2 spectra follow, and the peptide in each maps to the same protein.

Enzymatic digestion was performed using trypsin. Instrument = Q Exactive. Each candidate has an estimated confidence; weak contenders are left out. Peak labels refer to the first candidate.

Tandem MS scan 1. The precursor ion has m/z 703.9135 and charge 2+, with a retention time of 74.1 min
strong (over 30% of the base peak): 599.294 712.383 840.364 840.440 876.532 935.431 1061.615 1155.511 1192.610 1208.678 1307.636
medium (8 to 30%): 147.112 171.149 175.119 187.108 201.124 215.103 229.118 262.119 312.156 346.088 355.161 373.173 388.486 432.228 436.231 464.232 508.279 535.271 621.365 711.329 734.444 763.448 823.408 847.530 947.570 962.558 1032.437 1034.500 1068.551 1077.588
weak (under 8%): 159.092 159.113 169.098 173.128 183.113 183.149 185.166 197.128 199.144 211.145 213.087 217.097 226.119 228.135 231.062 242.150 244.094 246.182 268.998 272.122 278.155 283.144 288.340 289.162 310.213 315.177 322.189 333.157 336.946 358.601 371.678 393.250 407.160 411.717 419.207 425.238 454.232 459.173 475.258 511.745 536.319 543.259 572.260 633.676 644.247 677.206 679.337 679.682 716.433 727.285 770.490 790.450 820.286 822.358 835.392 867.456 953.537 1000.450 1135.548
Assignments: 175.12 [y1] | 322.19 [y2] | 536.32 [y4] | 763.45 [y6] | 876.53 [y7] | 947.57 [y8] | 1061.62 [y9] | 1208.68 [y10] | 199.14 [b2] | 171.15 [a2]
Proposed sequence: VVFNAINILTFR (confident, 99%)

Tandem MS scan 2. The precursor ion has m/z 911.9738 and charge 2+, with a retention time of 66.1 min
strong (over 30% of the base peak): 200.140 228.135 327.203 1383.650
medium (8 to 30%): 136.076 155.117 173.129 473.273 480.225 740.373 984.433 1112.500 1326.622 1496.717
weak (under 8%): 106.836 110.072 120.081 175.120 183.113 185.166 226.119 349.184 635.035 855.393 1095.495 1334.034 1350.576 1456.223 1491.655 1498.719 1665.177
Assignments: 175.12 [y1] | 480.23 [y4] | 740.37 [y6] | 855.39 [y7] | 984.43 [y8] | 1112.50 [y9] | 1326.62 [y11] | 1383.65 [y12] | 1496.72 [y13] | 228.14 [b2] | 327.20 [b3] | 1095.50 [y9-17] | 200.14 [a2] | 120.08 [immonium F]
Proposed sequence: NLVLGTLQEDFIM[Oxidation]SAR (confident, 99%)

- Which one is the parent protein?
  ABC transporter permease (FUT82_05590, A0A0B7H2G6, Treponema phagedenis).

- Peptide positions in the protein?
  VVFNAINILTFR (84-95), NLVLGTLQEDFIMSAR (231-246).

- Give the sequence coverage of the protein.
  The sequence coverage is 28 of 346 residues, equal to 8%.